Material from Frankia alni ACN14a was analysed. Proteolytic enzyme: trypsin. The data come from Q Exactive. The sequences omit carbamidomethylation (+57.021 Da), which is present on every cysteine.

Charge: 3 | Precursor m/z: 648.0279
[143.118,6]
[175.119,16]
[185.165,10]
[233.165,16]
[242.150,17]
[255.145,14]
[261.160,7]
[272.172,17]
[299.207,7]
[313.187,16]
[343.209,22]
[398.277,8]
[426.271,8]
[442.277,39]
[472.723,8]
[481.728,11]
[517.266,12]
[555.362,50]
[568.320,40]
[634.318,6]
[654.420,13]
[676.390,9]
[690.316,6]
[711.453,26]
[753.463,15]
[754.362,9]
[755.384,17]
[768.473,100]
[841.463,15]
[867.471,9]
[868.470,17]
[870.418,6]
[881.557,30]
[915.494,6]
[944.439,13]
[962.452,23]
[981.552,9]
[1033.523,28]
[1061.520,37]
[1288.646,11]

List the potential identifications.
LFCRPGSGSVLGGVIVAPR
Estimated confidence: 99%

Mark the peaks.
- 175.119: y1
- 233.165: a2
- 255.145: y2-NH3
- 261.160: b2
- 272.172: y2
- 343.209: y3
- 442.277: y4
- 472.723: b9-H2O^2
- 481.728: b9^2
- 555.362: y5
- 711.453: y7
- 768.473: y8
- 841.463: y17^2
- 881.557: y9
- 944.439: b9-H2O
- 962.452: b9
- 1033.523: a10
- 1061.520: b10
- 1288.646: b13

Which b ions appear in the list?
b2, b9, b10 and b13.

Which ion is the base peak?
The ion observed at m/z 768.473 is y8. It represents the last 8 residues (GGVIVAPR), charge 1+.

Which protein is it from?
NAD(P)H dehydrogenase (quinone) (FRAAL1206, Q0RRF1), residues 420 to 438.